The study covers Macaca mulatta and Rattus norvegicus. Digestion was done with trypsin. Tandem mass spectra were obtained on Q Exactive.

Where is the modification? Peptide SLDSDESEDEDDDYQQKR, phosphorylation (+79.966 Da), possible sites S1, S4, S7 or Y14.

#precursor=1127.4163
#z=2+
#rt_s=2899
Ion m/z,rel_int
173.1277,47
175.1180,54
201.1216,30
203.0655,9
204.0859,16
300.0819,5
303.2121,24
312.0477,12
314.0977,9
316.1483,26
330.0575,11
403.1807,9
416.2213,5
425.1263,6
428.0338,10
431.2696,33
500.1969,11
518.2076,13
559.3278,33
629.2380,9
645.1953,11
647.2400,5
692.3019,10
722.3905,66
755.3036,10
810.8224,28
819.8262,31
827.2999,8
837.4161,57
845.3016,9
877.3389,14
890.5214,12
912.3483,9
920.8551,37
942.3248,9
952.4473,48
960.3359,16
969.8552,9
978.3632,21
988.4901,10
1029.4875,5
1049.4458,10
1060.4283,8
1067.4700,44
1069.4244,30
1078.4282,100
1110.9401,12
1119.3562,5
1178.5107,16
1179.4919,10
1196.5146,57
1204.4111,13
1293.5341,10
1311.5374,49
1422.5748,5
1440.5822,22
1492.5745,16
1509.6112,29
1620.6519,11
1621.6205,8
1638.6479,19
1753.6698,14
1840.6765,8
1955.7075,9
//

With the modification at S7, the peptide reads SLDSDES[Phospho]EDEDDDYQQKR. A modification at S7 accounts for b4 at 403.1807 and b5 at 518.2076, whereas one at S4 does not. b2 at 201.1216, b3 at 316.1483 and b5 at 518.2076 can be explained by S7 but not by S1. There is a fit between y5 at 722.3905, y6 at 837.4161 and y9 at 1196.5146 and S7, and none between y5 at 722.3905, y6 at 837.4161 and y9 at 1196.5146 and Y14.

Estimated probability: 99%
Identified fragments:
| m/z | ion |
|---|---|
| 1078.4282 | p-H3PO4 2+ |
| 722.3905 | y5 |
| 1196.5146 | y9 |
| 837.4161 | y6 |
| 175.1180 | y1 |
| 1311.5374 | y10 |
| 952.4473 | y7 |
| 173.1277 | a2 |
| 1067.4700 | y8 |
| 920.8551 | y15-H3PO4 2+ |
| 431.2696 | y3 |
| 559.3278 | y4 |
| 819.8262 | y13-H3PO4 2+ |
| 201.1216 | b2 |
| 1509.6112 | y12-H3PO4 |
| 316.1483 | b3 |
| 303.2121 | y2 |
| 1440.5822 | y11 |
| 978.3632 | y16-H3PO4 2+ |
| 1638.6479 | y13-H3PO4 |
| 1178.5107 | y9-H2O |
| 960.3359 | b9-H3PO4 |
| 877.3389 | y14-H3PO4 2+ |
| 1753.6698 | y14-H3PO4 |
| 518.2076 | b5 |
| 1204.4111 | b11-H3PO4 |
| 500.1969 | b5-H2O |
| 1293.5341 | y10-H2O |
| 755.3036 | y12-H3PO4 2+ |
| 1179.4919 | y9-NH3 |
| 629.2380 | b6-H2O |
| 403.1807 | b4 |
| 203.0655 | internal DS |
| 1422.5748 | y11-H2O |